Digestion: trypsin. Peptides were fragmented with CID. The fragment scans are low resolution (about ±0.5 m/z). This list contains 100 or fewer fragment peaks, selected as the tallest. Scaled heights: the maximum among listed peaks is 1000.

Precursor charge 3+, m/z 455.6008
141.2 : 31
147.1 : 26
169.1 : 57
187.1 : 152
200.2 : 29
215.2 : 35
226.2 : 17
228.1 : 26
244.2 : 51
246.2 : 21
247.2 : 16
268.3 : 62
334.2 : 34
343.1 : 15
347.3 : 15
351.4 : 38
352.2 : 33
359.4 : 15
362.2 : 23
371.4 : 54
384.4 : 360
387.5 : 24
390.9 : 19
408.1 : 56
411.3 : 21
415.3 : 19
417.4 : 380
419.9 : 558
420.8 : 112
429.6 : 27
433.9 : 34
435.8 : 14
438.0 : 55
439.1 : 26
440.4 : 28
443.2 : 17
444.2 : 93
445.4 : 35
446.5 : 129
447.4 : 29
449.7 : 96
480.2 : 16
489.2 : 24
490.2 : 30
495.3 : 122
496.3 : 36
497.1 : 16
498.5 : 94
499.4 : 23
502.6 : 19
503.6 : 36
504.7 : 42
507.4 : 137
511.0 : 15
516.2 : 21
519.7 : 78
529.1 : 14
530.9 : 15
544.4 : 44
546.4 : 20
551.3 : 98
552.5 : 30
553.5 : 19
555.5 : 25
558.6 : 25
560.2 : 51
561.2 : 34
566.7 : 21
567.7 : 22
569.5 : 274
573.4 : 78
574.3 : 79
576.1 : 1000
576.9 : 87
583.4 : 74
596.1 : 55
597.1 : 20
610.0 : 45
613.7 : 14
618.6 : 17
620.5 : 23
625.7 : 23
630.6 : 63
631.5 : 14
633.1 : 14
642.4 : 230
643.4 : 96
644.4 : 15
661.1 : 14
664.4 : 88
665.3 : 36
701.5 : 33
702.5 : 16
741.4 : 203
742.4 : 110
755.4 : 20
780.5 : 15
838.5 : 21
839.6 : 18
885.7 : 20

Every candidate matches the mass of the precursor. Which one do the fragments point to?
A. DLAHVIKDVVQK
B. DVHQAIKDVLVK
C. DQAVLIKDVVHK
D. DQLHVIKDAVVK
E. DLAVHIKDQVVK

It's B: DVHQAIKDVLVK.

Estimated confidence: 0.99
Peaks accounted for: y1 = 147.1 | a2 = 187.1 | b2 = 215.2 | y2 = 246.2 | b3-18 = 334.2 | y6^2 = 351.4 | y10^3 = 384.4 | y11^3 = 417.4 | precursor-18^3 = 449.7 | y9-18^2 = 498.5 | y9^2 = 507.4 | b5 = 551.3 | b5 13C = 552.5 | y5 = 573.4 | y10^2 = 576.1 | b6 = 664.4 | b6 13C = 665.3 | y6 = 701.5 | y6 13C = 702.5 | y8 = 885.7